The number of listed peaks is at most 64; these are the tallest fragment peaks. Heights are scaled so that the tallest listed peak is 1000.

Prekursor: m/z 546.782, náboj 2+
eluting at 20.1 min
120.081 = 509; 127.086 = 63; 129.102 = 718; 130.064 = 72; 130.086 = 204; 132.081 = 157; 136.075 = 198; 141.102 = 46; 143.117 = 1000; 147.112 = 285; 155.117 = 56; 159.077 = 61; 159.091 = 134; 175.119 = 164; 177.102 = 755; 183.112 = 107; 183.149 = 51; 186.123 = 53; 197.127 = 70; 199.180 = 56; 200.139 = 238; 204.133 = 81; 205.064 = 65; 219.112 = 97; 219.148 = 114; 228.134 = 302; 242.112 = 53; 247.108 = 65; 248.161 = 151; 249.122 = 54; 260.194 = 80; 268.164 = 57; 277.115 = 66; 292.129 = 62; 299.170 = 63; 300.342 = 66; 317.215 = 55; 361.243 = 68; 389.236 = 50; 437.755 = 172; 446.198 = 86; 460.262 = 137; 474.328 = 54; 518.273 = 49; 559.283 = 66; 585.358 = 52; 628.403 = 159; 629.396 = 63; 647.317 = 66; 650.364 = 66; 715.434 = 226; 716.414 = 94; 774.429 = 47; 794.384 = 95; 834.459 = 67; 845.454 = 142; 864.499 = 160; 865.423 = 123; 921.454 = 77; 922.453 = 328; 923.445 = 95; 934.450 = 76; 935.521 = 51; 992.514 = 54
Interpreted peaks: 147.112 = y1 +K, 260.194 = y2 +L, 389.236 = y3 +E, 518.273 = y4 +E, 647.317 = y5 +E, 794.384 = y6 +F, 865.423 = y7 +A, 922.453 = y8 +G, 228.134 = b2 +[+57.0215]-IG, 299.170 = b3 +A, 129.102 = y1-18, 130.086 = y1-17, 143.117 = a1, 200.139 = a2, 120.081 = F immonium
Peptide: [+57.0215]-IGAFEEELK
Conf.: 85%
Modifications: carbamidomethylation on the N-terminus
Molecular formula: C49H77N11O17
Matched intensity: 45%
Backbone bonds with an ion: 8 of 8
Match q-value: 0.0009
Residues whose order the peaks leave open: none

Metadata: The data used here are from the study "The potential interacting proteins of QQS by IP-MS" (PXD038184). Species of origin: Arabidopsis thaliana. Conditions of this sample: material: anthers; time: flower stage 12-15; extract: immunoprecipitate. The proteins underwent trypsin digestion. Acquired on LTQ with HCD.